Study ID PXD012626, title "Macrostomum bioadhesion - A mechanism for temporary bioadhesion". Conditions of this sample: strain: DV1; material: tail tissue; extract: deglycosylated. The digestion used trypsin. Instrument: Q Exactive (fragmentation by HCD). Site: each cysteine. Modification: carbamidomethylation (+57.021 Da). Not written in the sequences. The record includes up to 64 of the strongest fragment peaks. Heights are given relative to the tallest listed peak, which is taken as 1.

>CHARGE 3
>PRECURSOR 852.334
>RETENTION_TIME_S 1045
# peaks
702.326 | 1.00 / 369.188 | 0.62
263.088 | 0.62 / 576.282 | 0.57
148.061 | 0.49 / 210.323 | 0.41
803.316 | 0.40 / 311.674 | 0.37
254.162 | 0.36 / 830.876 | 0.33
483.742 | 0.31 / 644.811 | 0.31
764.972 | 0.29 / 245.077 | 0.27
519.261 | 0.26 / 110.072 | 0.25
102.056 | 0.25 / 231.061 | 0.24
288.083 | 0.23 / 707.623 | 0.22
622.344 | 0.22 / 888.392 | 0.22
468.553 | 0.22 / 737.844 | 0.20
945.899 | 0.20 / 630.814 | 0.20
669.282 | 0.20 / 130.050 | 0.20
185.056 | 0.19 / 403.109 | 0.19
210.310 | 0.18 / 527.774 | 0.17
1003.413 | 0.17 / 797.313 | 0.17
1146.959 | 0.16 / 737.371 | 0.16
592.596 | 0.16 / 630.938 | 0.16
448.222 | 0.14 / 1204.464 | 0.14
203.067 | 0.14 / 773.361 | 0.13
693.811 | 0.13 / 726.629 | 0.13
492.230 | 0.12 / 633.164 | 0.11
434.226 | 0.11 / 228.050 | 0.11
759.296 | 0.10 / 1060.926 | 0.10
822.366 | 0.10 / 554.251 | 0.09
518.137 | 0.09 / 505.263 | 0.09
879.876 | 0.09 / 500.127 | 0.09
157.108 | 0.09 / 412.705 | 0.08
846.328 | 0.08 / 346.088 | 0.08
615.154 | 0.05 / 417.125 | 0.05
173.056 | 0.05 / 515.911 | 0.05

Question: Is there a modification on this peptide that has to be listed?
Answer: No reportable modification.

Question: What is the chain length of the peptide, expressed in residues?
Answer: Length: 24 residues.

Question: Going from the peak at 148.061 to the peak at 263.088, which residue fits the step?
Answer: Here the gap is 115.027, a match for aspartate (D) with its residue mass of 115.027.

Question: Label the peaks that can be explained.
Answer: E immonium at 102.056; H immonium at 110.072; y1-18 at 130.050; y1 at 148.061; internal-DG at 173.056; internal-DS-18 at 185.056; internal-DS at 203.067; internal-DD at 231.061; y2-18 at 245.077; b2 at 254.162; y2 at 263.088; internal-DDG at 288.083; b5^2 at 311.674; internal-DDD at 346.088; b6^2 at 369.188; internal-DDDG at 403.109; b7^2 at 412.705; y4-18 at 417.125; b8^2 at 448.222; b9^2 at 483.742; b10^2 at 519.261; b11^2 at 576.282; b5 at 622.344; b12^2 at 644.811; b13-17^2 at 693.811; b13^2 at 702.326; b6 at 737.371; b14^2 at 737.844; b15^2 at 773.361; b16-17^2 at 822.366; b16^2 at 830.876; precursor-18^3 at 846.328; b17-17^2 at 879.876; b17^2 at 888.392; b18^2 at 945.899; b19^2 at 1003.413; b20^2 at 1060.926; b22^2 at 1146.959; b23^2 at 1204.464

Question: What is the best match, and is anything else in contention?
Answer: RPRPDDSAAANHDAADDDDDGDDE
Assignment confidence: 99%

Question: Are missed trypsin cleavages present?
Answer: The peptide contains none.

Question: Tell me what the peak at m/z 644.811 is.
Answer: The ion at m/z 644.811 is b12^2, corresponding to the first 12 residues (RPRPDDSAAANH), charge 2+.